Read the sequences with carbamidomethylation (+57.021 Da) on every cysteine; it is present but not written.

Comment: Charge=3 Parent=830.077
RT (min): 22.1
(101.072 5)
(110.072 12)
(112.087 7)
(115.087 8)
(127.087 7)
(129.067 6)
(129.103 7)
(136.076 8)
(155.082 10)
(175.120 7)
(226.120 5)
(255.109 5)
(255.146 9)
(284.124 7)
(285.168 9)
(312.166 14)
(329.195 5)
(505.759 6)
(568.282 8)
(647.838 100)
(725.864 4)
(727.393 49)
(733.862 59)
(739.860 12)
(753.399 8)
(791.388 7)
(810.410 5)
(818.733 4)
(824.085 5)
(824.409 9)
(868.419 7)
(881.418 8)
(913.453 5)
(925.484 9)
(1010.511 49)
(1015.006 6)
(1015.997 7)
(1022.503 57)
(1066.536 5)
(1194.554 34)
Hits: {"GASGPAGVRGPN(deam)GDAGRPGEPGLMGPR": "90%"}
Formula: C102H166N36O35S; Theoretical neutral mass: 2487.2037 Da; Protein match: Collagen alpha-2(I) chain (COL1A2, P08123); Location: 424-450; Observed mass: 2487.209 Da
Labelled peaks:
y1: 175.120
y3: 329.195
y7: 727.393
y9: 913.453
y10: 1010.511
y10^2: 505.759
y13^2: 647.838
y15^2: 733.862
y18^2: 868.419
b2: 129.067
b9: 753.399
b12: 1022.503
b14: 1194.554
b17^2: 739.860
b20^2: 881.418
b23^2: 1015.006
y2-17: 255.146
y3-17: 312.166
y21-17^2: 1015.997
b4-18: 255.109
a2: 101.072
parent-17^3: 824.409
internal GP-28: 127.087
internal GP: 155.082
internal GPA: 226.120
internal PGE: 284.124
internal AGR: 285.168
imm(R-17): 112.087

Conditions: Sampled organism(s): Homo sapiens. Enzyme used for proteolysis: trypsin. The method of fragmentation was HCD.